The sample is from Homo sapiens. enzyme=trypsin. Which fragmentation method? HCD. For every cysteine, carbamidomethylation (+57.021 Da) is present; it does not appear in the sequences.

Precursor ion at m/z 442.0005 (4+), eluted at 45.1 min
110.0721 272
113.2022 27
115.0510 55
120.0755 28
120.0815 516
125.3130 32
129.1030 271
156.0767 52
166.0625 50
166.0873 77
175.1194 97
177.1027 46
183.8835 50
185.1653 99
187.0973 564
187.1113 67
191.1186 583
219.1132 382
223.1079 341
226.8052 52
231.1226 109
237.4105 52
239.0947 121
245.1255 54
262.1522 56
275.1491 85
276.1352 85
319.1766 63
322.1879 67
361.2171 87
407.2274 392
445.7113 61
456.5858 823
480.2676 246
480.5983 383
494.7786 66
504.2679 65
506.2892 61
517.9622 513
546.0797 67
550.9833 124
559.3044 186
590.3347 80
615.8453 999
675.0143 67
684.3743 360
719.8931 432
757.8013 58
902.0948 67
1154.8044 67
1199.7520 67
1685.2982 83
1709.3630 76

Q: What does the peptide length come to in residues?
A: The peptide has 16 residues.

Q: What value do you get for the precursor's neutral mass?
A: (m/z − 1.00728) × 4 = 1763.973 Da.

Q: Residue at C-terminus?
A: Arginine, symbol R.

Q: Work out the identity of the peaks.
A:
| m/z | ion |
|---|---|
| 110.0721 | imm. H |
| 115.0510 | b2 |
| 175.1194 | y1 |
| 245.1255 | y2-NH3 |
| 262.1522 | y2 |
| 322.1879 | internal LAH |
| 361.2171 | y3 |
| 456.5858 | y11+++ |
| 480.2676 | y12+++ |
| 480.5983 | y12+++ isotope |
| 494.7786 | y8++ |
| 517.9622 | y13+++ |
| 550.9833 | y14+++ |
| 559.3044 | y9++ |
| 590.3347 | y5 |
| 615.8453 | y10++ |
| 684.3743 | y11++ |
| 719.8931 | y12++ |

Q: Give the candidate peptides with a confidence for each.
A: GGVLAHLERLETQVSR
Estimated confidence: 99%